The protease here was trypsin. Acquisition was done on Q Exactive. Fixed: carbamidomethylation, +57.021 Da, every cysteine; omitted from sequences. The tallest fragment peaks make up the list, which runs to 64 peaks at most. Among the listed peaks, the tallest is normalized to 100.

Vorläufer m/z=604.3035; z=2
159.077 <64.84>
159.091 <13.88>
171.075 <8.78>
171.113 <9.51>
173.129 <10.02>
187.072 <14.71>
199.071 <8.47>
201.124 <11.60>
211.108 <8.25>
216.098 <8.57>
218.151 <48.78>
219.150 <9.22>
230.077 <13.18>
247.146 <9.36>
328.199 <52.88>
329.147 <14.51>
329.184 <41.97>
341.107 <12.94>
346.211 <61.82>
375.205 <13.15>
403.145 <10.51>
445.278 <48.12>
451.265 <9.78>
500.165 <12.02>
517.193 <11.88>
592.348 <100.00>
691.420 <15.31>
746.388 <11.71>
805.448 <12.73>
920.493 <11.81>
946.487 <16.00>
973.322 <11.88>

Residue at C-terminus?
Lysine, i.e. K.

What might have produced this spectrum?
1) TGEDNVFVQAK | 99%

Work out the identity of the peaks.
218.151 y2
346.211 y3
445.278 y4
592.348 y5
691.420 y6
805.448 y7
920.493 y8
159.077 b2
403.145 b4
517.193 b5
201.124 y2-NH3
328.199 y3-H2O
329.184 y3-NH3
500.165 b5-NH3
187.072 int GE
219.150 int VF-CO
230.077 int DN
247.146 int VF
329.147 int DNV
375.205 int FVQ

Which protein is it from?
Plastid lipid-associated protein/fibrillin conserved domain-containing protein (THAPSDRAFT_9524, B8CBK4, Thalassiosira pseudonana), residues 292 to 302.

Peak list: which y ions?
y2, y3, y4, y5, y6, y7 and y8.